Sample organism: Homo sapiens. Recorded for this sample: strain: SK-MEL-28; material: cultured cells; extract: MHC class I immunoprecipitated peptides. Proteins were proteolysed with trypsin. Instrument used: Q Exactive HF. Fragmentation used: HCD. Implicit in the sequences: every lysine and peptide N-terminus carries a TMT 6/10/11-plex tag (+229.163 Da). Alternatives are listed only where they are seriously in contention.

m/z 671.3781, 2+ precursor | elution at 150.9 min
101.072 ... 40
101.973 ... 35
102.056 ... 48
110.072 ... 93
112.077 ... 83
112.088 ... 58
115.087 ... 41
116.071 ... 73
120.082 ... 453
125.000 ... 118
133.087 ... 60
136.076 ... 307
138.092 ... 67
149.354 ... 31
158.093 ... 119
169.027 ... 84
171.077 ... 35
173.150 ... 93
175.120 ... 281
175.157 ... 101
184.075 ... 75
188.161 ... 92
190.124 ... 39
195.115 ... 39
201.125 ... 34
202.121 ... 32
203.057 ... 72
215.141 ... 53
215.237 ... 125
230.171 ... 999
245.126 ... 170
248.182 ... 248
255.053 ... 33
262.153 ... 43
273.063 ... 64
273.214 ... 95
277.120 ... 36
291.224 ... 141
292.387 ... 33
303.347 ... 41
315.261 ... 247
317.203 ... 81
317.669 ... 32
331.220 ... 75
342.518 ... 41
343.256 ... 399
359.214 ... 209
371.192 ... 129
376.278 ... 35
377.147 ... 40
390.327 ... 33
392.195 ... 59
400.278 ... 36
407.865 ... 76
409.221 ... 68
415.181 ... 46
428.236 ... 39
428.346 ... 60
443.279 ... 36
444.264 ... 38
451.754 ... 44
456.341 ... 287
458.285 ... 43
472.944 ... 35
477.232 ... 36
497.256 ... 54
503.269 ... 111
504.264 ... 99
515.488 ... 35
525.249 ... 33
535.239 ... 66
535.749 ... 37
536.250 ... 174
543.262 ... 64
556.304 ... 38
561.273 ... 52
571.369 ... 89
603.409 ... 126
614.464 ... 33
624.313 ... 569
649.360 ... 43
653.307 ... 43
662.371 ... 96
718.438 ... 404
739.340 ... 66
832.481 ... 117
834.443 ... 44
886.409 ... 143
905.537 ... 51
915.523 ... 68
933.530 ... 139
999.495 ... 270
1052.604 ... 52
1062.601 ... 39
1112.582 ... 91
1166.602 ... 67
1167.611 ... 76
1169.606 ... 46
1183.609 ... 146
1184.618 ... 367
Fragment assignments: y1 +R = 175.120, y2 +S = 262.153, y3 +F = 409.221, y5 +NT = 624.313, y6 +D = 739.340, y7 +F = 886.409, y8 +I = 999.495, b1 +L = 343.256, b2 +I = 456.341, b3 +F = 603.409, b4 +D = 718.438, b5 +N = 832.481, b6 +T = 933.530, y1-17 = 158.093, y2-17 = 245.126, y3-17 = 392.195, b6-18 = 915.523, a1 = 315.261, a2 = 428.346, a6 = 905.537, precursor-18(2+) = 662.371, FDN internal = 377.147, imm(R-17) = 112.088, imm(F) = 120.082, tag ion = 230.171
Suggested sequence: LIFDNTFSR
P(correct): 90%
PTMs: only the fixed ones
Mass error: +9.3 ppm
Bonds covered: 8 of 8
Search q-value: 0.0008
Protein's organism: Homo sapiens
Neutral mass: 1340.742 Da
Termini: one end was not made by the enzyme